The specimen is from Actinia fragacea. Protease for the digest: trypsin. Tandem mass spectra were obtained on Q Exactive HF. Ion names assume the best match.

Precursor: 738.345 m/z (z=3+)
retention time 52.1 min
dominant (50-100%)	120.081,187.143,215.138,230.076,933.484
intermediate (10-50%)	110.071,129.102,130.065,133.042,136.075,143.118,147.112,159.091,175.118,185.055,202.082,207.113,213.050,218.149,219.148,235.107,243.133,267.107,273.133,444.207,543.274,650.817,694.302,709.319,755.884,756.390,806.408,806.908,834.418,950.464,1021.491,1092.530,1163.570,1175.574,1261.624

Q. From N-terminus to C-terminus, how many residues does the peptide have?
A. It contains 21 residues.

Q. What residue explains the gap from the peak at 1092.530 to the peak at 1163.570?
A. With a residue mass of 71.037, alanine (A) matches the gap of 71.040.

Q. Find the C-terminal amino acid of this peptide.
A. K, lysine.

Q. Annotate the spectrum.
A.
147.112 → y1
218.149 → y2
950.464 → y9
1021.491 → y10
1092.530 → y11
1163.570 → y12
650.817 → y13++
755.884 → y15++
806.408 → y16++
230.076 → b2
129.102 → y1-H2O
213.050 → b2-NH3
202.082 → a2
110.071 → imm(H)
133.042 → imm(C(cam))
159.091 → imm(W)
756.390 → y15++ iso1
806.908 → y16++ iso1

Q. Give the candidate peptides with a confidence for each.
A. DNEGWTPLHAAASC(cam)GSVEIAK
Confidence: 99%
Could also be: nothing close

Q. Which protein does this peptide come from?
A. Protein phosphatase 1 regulatory subunit 12B (LOC116303719, A0A6P8IQ19, Actinia tenebrosa), residues 110 to 130.

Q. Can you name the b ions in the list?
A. b2.